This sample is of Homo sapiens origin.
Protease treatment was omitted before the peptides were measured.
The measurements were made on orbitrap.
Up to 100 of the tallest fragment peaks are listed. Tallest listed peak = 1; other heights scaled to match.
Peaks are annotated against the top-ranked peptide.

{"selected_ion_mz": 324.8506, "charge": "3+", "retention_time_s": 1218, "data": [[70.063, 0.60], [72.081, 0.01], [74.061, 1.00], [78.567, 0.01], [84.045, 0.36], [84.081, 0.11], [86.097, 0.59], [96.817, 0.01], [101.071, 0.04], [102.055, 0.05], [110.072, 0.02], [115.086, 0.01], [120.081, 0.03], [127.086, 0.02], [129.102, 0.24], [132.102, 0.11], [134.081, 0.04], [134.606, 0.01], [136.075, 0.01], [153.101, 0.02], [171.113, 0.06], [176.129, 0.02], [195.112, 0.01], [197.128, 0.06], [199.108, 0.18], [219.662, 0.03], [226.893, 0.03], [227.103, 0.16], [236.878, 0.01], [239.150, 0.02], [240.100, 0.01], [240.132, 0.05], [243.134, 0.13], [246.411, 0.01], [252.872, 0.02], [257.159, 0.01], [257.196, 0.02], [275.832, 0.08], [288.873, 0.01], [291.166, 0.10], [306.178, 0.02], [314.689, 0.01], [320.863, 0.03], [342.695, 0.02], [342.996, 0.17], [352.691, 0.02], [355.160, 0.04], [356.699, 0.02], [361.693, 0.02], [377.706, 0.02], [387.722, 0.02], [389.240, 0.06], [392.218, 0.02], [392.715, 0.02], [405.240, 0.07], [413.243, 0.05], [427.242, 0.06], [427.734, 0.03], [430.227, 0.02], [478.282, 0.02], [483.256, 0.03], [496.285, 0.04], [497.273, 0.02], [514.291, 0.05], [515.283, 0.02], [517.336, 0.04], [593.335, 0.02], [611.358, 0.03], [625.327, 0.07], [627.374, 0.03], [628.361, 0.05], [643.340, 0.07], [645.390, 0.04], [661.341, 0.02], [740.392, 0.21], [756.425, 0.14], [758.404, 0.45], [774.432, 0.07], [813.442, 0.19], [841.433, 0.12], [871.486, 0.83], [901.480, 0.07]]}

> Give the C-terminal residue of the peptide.
Residue: leucine or isoleucine (L/I).

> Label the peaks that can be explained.
132.102 y1, 389.240 y3, 517.336 y4, 645.390 y5, 774.432 y6, 387.722 y6(2+), 871.486 y7, 291.166 y7(3+), 199.108 b2, 356.699 b6(2+), 841.433 b7, 243.134 y2-H2O, 627.374 y5-H2O, 628.361 y5-NH3, 314.689 y5-NH3(2+), 756.425 y6-H2O, 427.242 y7-H2O(2+), 427.734 y7-NH3(2+), 74.061 a1, 171.113 a2, 813.442 a7, 227.103 internal PE, 257.159 internal QK, 257.196 internal KK, 355.160 internal PEQ, 483.256 internal PEQK, 740.392 internal PEQKKE, 70.063 P immonium, 84.045 E-H2O immonium, 84.081 K-NH3 immonium, 86.097 L/I immonium, 101.071 Q immonium, 102.055 E immonium

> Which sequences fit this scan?
TPEQKKEL
Estimated probability: 99%